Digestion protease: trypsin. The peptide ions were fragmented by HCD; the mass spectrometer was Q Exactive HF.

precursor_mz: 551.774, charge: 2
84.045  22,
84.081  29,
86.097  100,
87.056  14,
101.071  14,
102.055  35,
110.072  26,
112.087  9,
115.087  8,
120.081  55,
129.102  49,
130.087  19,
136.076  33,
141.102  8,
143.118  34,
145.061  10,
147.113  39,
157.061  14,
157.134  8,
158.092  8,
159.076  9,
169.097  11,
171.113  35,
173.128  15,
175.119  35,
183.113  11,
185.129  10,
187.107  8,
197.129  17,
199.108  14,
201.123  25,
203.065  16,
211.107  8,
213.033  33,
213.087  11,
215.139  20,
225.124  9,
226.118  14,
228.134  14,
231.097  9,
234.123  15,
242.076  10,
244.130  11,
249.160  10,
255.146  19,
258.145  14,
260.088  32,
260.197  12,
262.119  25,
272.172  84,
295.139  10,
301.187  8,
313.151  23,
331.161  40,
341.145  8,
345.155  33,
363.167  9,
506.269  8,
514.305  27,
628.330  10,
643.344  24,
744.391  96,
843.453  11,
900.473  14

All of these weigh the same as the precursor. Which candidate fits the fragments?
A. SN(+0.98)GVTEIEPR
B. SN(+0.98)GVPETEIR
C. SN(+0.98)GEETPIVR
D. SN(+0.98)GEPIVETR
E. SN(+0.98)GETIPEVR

Answer: A
The b and y ion matches total 9 for A, 6 for B, 5 for C, 5 for D and 5 for E.

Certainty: confident, 98%
Annotated peaks: [(84.045, "immonium E-H2O"), (86.097, "immonium L/I"), (102.055, "immonium E"), (112.087, "immonium R-NH3"), (158.092, "y1-NH3"), (175.119, "y1"), (203.065, "b2"), (242.076, "b3-H2O"), (255.146, "y2-NH3"), (258.145, "int. GVT"), (260.088, "b3"), (272.172, "y2"), (341.145, "b4-H2O"), (514.305, "y4"), (643.344, "y5"), (744.391, "y6"), (843.453, "y7"), (900.473, "y8")]